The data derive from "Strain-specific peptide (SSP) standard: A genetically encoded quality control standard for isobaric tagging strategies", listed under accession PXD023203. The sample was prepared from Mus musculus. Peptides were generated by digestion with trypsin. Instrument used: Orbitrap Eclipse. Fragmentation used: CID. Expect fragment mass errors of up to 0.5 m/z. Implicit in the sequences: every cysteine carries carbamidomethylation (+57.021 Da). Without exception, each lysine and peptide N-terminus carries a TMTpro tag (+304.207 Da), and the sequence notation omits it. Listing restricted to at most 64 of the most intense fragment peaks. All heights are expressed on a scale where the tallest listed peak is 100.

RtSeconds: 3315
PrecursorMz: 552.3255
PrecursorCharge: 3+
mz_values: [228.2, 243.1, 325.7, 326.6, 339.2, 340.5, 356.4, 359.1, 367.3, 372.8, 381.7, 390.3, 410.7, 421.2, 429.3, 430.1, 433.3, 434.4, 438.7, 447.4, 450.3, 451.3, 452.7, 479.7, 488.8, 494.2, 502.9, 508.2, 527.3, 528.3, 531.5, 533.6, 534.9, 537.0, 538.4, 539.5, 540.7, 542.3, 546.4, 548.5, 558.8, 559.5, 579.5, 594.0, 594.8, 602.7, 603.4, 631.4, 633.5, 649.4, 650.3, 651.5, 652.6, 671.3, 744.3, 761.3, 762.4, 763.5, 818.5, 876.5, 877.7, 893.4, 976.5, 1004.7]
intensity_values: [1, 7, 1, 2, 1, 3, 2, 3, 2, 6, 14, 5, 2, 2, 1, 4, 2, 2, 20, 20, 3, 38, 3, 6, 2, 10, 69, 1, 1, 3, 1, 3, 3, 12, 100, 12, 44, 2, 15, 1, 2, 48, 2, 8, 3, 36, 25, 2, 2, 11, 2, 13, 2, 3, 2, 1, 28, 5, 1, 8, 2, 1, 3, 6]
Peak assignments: y1 +K 451.3; y2 +S 538.4; y3 +L 651.5; y4 2+ +Q 390.3; y5 2+ +N 447.4; b3 +ENT 649.4; b4 +L 762.4; b5 +N 876.5; b6 2+ +Q 502.9; b7 2+ +L 559.5; b8 2+ +S 602.7; y3-H2O 633.5; b3-H2O 631.4; b4-H2O 2+ 372.8; b8-H2O 2+ 594.0; parent-H2O 3+ 546.4; y2 isotope 539.5; b3 isotope 650.3; y3 isotope 652.6; b4 isotope 763.5; b5 isotope 877.7
Candidate peptides:
1. ENTLNQLSK	0.99
Mods: only the fixed ones
Explained intensity: 67%
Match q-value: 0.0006
Protein: Ras GTPase-activating-like protein IQGAP2 (Iqgap2, Q3UQ44)
Protein's organism: Mus musculus
Order not shown by the fragments: E1-T3